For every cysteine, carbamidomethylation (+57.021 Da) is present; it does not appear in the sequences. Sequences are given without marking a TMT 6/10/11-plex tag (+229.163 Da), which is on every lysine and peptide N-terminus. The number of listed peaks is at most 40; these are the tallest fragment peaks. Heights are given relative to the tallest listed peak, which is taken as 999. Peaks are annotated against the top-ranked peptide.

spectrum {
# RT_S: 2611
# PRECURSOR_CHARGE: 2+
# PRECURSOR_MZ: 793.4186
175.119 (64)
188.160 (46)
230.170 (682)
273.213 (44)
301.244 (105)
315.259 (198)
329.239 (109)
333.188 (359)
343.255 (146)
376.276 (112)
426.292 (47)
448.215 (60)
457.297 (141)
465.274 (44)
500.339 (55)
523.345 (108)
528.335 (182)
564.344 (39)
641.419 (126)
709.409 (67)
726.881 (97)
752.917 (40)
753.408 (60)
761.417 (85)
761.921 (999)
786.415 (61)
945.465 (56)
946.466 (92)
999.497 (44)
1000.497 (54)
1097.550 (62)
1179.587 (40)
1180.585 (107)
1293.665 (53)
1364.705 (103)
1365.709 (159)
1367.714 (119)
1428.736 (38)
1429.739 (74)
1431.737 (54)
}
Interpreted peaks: y1+ at 376.276, y2+ at 523.345, y4+ at 709.409, b1+ at 343.255, y9-CH4SO+ at 1179.587, b2-CH4SO+ at 426.292, b8-CH4SO+ at 999.497, a1+ at 315.259, prec-CH4SO++ at 761.417, tag ion at 230.170, b8-CH4SO+ M+1 at 1000.497
Peptide candidates:
  LM(ox)GSNEGEFK (confidence 0.90)
Precursor error: +0.2 ppm; Intensity explained: 31%; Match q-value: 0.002; Observed mass: 1584.823 Da

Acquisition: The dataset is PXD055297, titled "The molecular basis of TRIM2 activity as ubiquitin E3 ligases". Species in the dataset: Homo sapiens and Mus musculus. Sample conditions: method: TMT isobaric labelling, high pH reversed-phase fractionation, nanoLC-MS/MS DDA; fraction: fraction 10. Protein digestion was performed with trypsin. Fragmentation type: HCD.